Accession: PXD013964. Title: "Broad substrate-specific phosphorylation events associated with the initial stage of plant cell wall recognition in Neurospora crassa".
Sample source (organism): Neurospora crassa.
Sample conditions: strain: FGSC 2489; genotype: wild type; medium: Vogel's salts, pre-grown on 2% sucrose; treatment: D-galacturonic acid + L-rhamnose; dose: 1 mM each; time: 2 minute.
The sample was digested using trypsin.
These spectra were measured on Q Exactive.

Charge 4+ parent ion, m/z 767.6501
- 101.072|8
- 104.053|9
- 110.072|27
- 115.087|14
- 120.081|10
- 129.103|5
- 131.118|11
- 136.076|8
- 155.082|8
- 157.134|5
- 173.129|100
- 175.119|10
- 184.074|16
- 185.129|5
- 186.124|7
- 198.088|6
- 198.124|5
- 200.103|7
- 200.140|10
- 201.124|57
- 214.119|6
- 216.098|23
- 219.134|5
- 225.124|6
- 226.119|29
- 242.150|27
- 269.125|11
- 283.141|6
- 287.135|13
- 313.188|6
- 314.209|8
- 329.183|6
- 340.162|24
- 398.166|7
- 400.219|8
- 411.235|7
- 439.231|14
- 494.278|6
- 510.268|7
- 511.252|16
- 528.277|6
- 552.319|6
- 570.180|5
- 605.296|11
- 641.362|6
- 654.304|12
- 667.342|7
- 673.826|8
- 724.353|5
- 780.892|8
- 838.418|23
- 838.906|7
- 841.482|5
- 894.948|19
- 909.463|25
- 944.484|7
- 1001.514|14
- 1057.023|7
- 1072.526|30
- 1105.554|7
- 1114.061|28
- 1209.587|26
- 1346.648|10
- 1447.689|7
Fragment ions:
* 101.072 = imm(Q)
* 110.072 = imm(H)
* 120.081 = imm(F)
* 136.076 = imm(Y)
* 157.134 = internal-AL-CO
* 173.129 = a2
* 175.119 = y1
* 185.129 = internal-AL
* 186.124 = internal-NV-CO
* 198.088 = internal-TN-H2O
* 198.124 = internal-PQ-CO
* 200.103 = internal-QA
* 201.124 = b2
* 214.119 = internal-NV
* 216.098 = internal-TN
* 226.119 = internal-PQ
* 242.150 = internal-IQ
* 269.125 = internal-ATN-H2O
* 287.135 = internal-ATN
* 313.188 = internal-IQA
* 314.209 = b3
* 329.183 = internal-TNL
* 340.162 = internal-PQN
* 400.219 = internal-ATNL
* 439.231 = internal-PQNV
* 494.278 = y4
* 552.319 = internal-PQNVL
* 605.296 = y10++
* 654.304 = y5
* 667.342 = internal-PQNVLD
* 673.826 = y11++
* 724.353 = y12++
* 780.892 = y13++
* 838.418 = y7
* 841.482 = b8
* 894.948 = y15++
* 909.463 = y8
* 944.484 = y16++
* 1001.514 = y17++
* 1057.023 = y18-NH3++
* 1072.526 = y9
* 1105.554 = y19-NH3++
* 1114.061 = y19++
* 1209.587 = y10
* 1346.648 = y11
* 1447.689 = y12
Possible peptides: {"SIIQATNLPQNVLDLTHHYAALC[Carbamidomethyl]ATFR": "almost certain, 99%"}
Modifications: carbamidomethylation on C23 | Elemental formula: C136H215N39O40S | Monoisotopic mass: 3066.5709 Da | Error: +0.1 ppm | Backbone bonds with an ion: 16 of 26 | From protein: Bud site selection protein 7 (NCU04511, Q7RY52) | Organism: Neurospora crassa | Residues whose order the peaks leave open: S1-I2, Q4-L8, P9-Q10, L13-D14, A21-L22, A24-F26